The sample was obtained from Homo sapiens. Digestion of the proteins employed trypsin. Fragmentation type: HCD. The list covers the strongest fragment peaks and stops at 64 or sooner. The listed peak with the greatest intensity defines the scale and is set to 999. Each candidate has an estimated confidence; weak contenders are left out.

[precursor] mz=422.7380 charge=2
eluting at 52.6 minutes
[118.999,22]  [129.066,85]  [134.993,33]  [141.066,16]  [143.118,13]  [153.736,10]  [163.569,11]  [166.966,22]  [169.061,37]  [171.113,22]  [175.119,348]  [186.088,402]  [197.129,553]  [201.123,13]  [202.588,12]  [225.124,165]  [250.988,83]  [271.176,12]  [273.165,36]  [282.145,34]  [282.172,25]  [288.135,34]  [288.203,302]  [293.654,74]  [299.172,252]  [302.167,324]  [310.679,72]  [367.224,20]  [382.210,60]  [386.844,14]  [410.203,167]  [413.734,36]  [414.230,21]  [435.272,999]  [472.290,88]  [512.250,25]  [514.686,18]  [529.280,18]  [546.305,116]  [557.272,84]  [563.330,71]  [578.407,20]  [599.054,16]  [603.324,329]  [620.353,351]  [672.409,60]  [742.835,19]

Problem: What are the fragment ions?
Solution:
y1 175.119
y2 288.203
y3 435.272
y4 563.330
y4^2 282.172
y5 620.353
y5^2 310.679
y6^2 367.224
b2 225.124
b3 282.145
b4 410.203
b5 557.272
y2-17 271.176
y4-17 546.305
y5-17 603.324
y5-17^2 302.167
a2 197.129
a4 382.210
a5 529.280
prec-18^2 413.734
internal IG-28 143.118
internal IG 171.113
internal GQ 186.088
internal IGQ 299.172

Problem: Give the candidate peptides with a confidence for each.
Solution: [-17.0265]-QIGQFLR
Chance of being right: 99%